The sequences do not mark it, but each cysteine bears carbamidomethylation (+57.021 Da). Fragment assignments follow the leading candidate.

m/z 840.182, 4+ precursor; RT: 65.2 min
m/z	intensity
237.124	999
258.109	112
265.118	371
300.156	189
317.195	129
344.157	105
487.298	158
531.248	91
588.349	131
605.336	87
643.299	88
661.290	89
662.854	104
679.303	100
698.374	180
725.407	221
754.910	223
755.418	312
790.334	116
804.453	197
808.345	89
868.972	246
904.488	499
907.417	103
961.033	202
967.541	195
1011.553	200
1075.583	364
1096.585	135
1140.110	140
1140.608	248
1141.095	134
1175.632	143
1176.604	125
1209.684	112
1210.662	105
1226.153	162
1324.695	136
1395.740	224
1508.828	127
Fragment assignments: a2 at 237.124, internal AEG at 258.109, b2 at 265.118, internal AEV at 300.156, y3 at 317.195, internal TGGQ at 344.157, y5 at 487.298, y6 at 588.349, y11^2 at 605.336, b7-H2O at 661.290, y12^2 at 662.854, b7 at 679.303, y13^2 at 698.374, y7 at 725.407, y14^2 at 754.910, y14^2 M+1 at 755.418, b8-H2O at 790.334, y15^2 at 804.453, b8 at 808.345, y16^2 at 868.972, y17^2 at 904.488, b9 at 907.417, y18^2 at 961.033, y9 at 967.541, y19^2 at 1011.553, y21^2 at 1075.583, y10 at 1096.585, y22^2 at 1140.110, y22^2 M+1 at 1140.608, y23^2 at 1175.632, y11 at 1209.684, y24^2 at 1226.153, y12 at 1324.695, y13 at 1395.740, y14 at 1508.828
Peptide: TYTGGQAEVTAEGATLAEVIADLEKNHTGIAAR
Chance of being right: 99%
Alternative assignments: nothing close
PTMs: none
Molecular formula: C143H233N41O52
Theoretical neutral mass: 3356.6848 Da
Observed mass: 3356.699 Da
Order not fixed by the main ion series: T1-Y2, T3-A7, G13-A14, K25-N26, G29-I30, A31-R33

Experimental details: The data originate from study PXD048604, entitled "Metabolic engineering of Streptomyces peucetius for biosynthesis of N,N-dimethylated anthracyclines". Biological source: Streptomyces peucetius subsp. caesius. The protein sample was treated with trypsin for digestion. Acquired on Q Exactive HF with HCD.